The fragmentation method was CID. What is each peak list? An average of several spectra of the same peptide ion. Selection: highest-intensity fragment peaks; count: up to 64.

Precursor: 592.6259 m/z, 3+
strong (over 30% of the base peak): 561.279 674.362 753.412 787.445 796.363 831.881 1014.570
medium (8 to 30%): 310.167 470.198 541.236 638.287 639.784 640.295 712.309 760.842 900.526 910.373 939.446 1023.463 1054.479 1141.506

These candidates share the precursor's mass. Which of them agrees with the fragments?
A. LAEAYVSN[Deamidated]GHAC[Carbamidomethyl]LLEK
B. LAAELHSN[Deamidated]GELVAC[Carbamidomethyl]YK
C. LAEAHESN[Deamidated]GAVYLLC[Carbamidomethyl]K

The answer is LAAELHSN[Deamidated]GELVAC[Carbamidomethyl]YK, option B. b and y ions matched to peaks: 2 for A, 12 for B and 3 for C.

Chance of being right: 99%
Identified fragments: 310.167 y2; 470.198 y3; 541.236 y4; 640.295 y5; 939.446 y8; 1054.479 y9; 1141.506 y10; 639.784 y11 2+; 760.842 y13 2+; 796.363 y14 2+; 831.881 y15 2+; 1023.463 b10